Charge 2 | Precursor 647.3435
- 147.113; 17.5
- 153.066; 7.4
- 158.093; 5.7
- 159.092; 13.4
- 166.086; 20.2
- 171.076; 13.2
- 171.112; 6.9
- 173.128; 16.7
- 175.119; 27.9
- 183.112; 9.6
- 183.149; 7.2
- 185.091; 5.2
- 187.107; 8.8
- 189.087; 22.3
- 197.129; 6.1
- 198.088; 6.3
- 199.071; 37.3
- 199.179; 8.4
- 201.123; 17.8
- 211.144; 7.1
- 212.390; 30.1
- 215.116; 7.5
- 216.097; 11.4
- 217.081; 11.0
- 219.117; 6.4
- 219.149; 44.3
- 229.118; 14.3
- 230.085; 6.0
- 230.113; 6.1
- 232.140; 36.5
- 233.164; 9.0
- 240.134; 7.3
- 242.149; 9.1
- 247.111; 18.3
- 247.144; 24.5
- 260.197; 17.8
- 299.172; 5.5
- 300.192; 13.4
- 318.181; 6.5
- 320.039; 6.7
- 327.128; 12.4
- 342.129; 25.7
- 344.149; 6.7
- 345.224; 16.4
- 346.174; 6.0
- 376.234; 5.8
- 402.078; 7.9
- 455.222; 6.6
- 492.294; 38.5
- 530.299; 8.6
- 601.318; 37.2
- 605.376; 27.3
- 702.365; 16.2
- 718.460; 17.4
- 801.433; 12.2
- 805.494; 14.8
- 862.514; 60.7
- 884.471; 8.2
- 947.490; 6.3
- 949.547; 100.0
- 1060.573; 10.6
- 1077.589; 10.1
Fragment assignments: y1 +R 175.12, y2 +G 232.14, y3 +I 345.22, y4 +F 492.29, y5 +L 605.38, y6 +L 718.46, y7 +S 805.49, y8 +G 862.51, y9 +S 949.55, b2 +DT 217.08, y1-NH3 158.09, y2-NH3 215.12, y10-NH3 1060.57, y10-H2O^2+ 530.30, b2-H2O 199.07, b3-H2O 327.13, a2 189.09, int. IG 171.11, int. SL-CO 173.13, int. SL-H2O 183.11, int. QS-H2O 198.09, int. SL 201.12, int. QS 216.10, int. TQ 230.11, int. FIG 318.18
Candidates:
1. DTQSGSLLFIGR (confidence 0.99)
Monoisotopic mass: 1292.6725 Da
Mass error: -0.0 ppm
Bond coverage: 10 of 11
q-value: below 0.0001
Protein match: Serpin H1 (SERPINH1, P50454)
Neutral mass: 1292.672 Da

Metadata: The biological source of the sample is Homo sapiens. Experimental condition: material: cells; extract: streptavidin pull-down of biotinylated proteins. Enzyme used for proteolysis: trypsin. Source instrument: Q Exactive HF. The peak lists were processed by MaxQuant, which moves fragments of known charge to their 1+ m/z.